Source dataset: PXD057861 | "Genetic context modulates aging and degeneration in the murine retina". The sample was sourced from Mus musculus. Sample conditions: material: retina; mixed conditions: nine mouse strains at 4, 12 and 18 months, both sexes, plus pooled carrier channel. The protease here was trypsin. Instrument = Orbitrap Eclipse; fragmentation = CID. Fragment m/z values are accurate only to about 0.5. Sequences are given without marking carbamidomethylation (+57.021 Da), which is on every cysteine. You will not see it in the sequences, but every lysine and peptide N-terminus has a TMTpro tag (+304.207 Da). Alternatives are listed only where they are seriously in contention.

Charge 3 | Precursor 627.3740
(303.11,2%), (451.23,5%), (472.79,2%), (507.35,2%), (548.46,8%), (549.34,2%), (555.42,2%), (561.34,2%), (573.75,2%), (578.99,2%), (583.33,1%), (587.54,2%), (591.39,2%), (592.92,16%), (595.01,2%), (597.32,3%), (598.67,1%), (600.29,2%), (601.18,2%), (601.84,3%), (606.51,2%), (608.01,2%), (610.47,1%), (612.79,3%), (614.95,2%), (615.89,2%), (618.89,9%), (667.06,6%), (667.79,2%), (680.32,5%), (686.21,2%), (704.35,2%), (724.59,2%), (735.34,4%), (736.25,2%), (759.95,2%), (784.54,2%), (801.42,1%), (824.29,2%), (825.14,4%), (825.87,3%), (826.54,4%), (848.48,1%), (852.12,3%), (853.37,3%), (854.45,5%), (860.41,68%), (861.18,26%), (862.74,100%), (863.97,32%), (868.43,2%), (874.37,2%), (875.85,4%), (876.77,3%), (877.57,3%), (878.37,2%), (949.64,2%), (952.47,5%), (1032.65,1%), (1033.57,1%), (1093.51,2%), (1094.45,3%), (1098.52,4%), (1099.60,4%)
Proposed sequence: GCGGVITLNRPK
Estimated confidence: 90%
Monoisotopic mass: 1879.0959 Da; Mass error: +2.3 ppm; Share of listed intensity explained: 7%; Cleavages seen: 4 of 11; Organism: Mus musculus; Order not fixed by the main ion series: G1-V5, I6-N9
Annotated peaks: 548.46 y2, 667.06 b10++, 451.23 y1, 735.34 b5, 704.35 y3, 736.25 b5 13C, 549.34 y2 13C